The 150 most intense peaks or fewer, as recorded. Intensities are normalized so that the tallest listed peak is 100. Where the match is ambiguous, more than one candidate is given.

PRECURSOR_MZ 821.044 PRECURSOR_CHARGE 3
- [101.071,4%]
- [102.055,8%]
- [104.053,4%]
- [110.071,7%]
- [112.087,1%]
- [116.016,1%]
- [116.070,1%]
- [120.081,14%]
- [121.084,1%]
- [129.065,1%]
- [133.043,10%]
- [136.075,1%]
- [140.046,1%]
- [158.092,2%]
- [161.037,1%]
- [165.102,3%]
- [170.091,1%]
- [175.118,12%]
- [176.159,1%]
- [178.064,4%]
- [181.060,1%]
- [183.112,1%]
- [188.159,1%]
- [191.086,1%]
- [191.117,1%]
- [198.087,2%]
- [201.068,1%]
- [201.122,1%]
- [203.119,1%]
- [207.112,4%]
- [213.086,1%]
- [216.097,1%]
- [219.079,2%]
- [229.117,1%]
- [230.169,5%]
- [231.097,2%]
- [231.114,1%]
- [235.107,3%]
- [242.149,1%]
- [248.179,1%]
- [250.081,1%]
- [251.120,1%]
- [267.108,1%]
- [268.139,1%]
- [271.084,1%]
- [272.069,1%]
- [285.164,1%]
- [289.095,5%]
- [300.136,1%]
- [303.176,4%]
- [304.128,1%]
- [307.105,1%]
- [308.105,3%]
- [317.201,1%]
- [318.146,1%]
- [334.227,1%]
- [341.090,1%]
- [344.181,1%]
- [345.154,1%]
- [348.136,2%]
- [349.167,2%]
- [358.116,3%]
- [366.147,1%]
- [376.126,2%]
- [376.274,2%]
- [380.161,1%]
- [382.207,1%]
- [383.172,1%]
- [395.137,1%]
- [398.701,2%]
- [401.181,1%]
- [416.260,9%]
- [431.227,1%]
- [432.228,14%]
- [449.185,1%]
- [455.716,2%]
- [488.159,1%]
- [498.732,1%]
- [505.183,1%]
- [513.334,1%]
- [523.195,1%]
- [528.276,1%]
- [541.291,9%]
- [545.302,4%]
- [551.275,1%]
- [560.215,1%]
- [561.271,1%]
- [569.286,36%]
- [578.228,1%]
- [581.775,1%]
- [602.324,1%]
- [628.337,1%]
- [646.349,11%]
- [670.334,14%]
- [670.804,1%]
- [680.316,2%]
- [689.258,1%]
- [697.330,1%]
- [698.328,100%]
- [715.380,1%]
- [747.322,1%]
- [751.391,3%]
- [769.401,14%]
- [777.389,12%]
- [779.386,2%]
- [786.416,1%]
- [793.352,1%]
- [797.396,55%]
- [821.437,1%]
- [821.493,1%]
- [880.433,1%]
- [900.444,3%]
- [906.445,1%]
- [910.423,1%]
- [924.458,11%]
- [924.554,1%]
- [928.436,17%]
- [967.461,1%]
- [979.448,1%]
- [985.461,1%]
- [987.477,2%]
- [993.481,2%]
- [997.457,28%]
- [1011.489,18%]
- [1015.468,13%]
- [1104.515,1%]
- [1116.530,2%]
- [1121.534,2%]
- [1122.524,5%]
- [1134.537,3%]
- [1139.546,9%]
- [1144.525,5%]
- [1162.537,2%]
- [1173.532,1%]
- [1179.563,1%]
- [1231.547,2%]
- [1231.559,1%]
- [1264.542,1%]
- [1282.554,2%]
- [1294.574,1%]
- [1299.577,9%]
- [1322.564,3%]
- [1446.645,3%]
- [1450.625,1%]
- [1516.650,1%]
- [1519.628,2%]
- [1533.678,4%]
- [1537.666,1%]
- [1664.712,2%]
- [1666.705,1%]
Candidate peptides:
1) [TMT6plex]-SDHEVMSFC[Carbamidomethyl]QSFMTELQR 0.99
Mods: a TMT 6/10/11-plex tag on the N-terminus and carbamidomethylation on C9 | Elemental formula: C101[13C]4H162N27[15N]O34S3 | Monoisotopic mass: 2460.1075 Da | Cleavages seen: 17 of 17 | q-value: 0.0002 | Observed mass: 2460.110 Da | Order taken from the database: none
Fragment matches:
698.328 → b4
797.396 → b5
569.286 → b3
997.457 → b7-H2O
1011.489 → y8
928.436 → b6
120.081 → imm(F)
769.401 → a5
432.228 → b2
670.334 → a4
1015.468 → b7
175.118 → y1
777.389 → y6
924.458 → y7
646.349 → y5
133.043 → imm(C(cam))
1139.546 → y9
541.291 → a3
1299.577 → y10
416.260 → y3
102.055 → imm(E)
110.071 → imm(H)
289.095 → int C[Carbamidomethyl]Q
1122.524 → y9-NH3
1144.525 → b8-H2O
230.169 → tag ion
1533.678 → y12
545.302 → y4
101.071 → imm(Q)
104.053 → imm(M)
207.112 → int SF-CO
303.176 → y2
308.105 → int FC[Carbamidomethyl]
235.107 → int SF
900.444 → a6
1322.564 → b9
1134.537 → a8
1446.645 → y11
358.116 → int C[Carbamidomethyl]QS-H2O
348.136 → int MSF-H2O
219.079 → int MS
779.386 → b5-H2O
198.087 → int QS-H2O
1162.537 → b8
987.477 → a7
680.316 → b4-H2O
1282.554 → y10-NH3
1664.712 → y13
231.097 → int TE
376.126 → int C[Carbamidomethyl]QS
1121.534 → y9-H2O
455.716 → b6-H2O²⁺
993.481 → y8-H2O
158.092 → y1-NH3
216.097 → int QS
300.136 → int VMS-H2O
242.149 → int LQ
112.087 → imm(R-NH3)
1294.574 → a9
191.086 → int MS-CO
201.068 → int MS-H2O
229.117 → int EV
395.137 → int SFC[Carbamidomethyl]
317.201 → b1
201.122 → int EV-CO
121.084 → imm(F) M+1
366.147 → int MSF
203.119 → int VM-CO
318.146 → int VMS
1516.650 → y12-NH3
231.114 → int VM
523.195 → int SFC[Carbamidomethyl]Q
344.181 → int TEL
628.337 → y5-H2O
561.271 → y9-H2O²⁺
551.275 → b3-H2O
906.445 → y7-H2O
1450.625 → b10
267.108 → int HE
910.423 → b6-H2O
285.164 → y2-H2O
1666.705 → b12-H2O
581.775 → b8²⁺
213.086 → int TE-H2O
1537.666 → b11
380.161 → int FMT
528.276 → y4-NH3

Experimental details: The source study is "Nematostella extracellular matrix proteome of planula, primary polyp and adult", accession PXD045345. The sample derives from Nematostella vectensis. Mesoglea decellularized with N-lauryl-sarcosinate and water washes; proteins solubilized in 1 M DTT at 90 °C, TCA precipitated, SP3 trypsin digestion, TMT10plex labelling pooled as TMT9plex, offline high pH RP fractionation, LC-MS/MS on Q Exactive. Sample details: material: decellularized mesoglea (extracellular matrix). Peptides were produced with trypsin as the protease. MS/MS acquired on Q Exactive.